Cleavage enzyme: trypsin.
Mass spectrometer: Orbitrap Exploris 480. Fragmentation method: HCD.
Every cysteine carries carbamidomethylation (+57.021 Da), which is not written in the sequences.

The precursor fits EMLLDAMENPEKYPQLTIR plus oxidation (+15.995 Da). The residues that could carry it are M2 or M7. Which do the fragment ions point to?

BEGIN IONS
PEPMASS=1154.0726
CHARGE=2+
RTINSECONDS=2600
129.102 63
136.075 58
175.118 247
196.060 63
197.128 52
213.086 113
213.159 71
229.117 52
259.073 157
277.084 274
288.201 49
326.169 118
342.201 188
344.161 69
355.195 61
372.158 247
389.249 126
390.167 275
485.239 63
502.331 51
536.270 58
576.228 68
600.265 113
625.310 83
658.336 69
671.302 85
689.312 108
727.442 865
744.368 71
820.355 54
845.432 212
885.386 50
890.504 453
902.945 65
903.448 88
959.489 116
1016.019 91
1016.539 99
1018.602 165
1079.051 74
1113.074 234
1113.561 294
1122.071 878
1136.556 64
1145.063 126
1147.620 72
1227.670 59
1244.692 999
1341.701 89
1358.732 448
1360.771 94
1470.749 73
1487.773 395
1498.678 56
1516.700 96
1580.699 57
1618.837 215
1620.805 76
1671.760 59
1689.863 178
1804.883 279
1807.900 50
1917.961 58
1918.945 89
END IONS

It sits on M2: EM[+15.9949]LLDAMENPEKYPQLTIR. Looking at b2 at 277.084, b3 at 390.167 and y15 at 1804.883, the match is with M2, not with M7.

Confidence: almost certain, 99%
Ions assigned: 136.075 (immonium Y), 175.118 (y1), 213.086 (b2-CH4SO), 229.117 (internal-LD), 259.073 (b2-H2O), 277.084 (b2), 288.201 (y2), 326.169 (b3-CH4SO), 342.201 (internal-LLD), 355.195 (internal-PEK), 372.158 (b3-H2O), 389.249 (y3), 390.167 (b3), 485.239 (b4-H2O), 502.331 (y4), 600.265 (b5-H2O), 671.302 (b6-H2O), 689.312 (b6), 727.442 (y6), 820.355 (b7), 845.432 (y14++), 890.504 (y7), 902.945 (y15++), 903.448 (y15++ 13C), 959.489 (y16++), 1016.019 (y17++), 1018.602 (y8), 1122.071 (precursor-CH4SO++), 1145.063 (precursor-H2O++), 1227.670 (y10-NH3), 1244.692 (y10), 1341.701 (y11-NH3), 1358.732 (y11), 1470.749 (y12-NH3), 1487.773 (y12), 1516.700 (b13-CH4SO), 1580.699 (b13), 1689.863 (y14), 1804.883 (y15), 1917.961 (y16)